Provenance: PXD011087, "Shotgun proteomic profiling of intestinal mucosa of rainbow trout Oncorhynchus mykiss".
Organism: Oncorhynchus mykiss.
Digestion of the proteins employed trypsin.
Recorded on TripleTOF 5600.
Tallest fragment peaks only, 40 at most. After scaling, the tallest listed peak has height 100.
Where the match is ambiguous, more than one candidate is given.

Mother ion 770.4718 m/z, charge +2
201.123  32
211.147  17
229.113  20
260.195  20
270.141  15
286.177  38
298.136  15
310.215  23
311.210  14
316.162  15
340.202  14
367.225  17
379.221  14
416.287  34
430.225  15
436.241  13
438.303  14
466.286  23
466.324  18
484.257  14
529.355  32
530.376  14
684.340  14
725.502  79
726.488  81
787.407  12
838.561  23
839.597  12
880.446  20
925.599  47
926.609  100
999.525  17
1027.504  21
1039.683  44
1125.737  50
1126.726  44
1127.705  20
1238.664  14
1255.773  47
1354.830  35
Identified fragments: y2 +LK 260.195 | y4 +GV 416.287 | y7 +PVL 725.502 | y8 +L 838.561 | y9 +S 925.599 | y11 +SL 1125.737 | b3 +SVV 286.177 | LPV internal 310.215
Leading candidate: SVVESLSLPVLGVLK - secure
PTMs: none
Elemental formula: C71H126N16O21
Error: +0.5 ppm
Intensity explained: 28%
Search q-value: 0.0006
Neutral mass: 1538.929 Da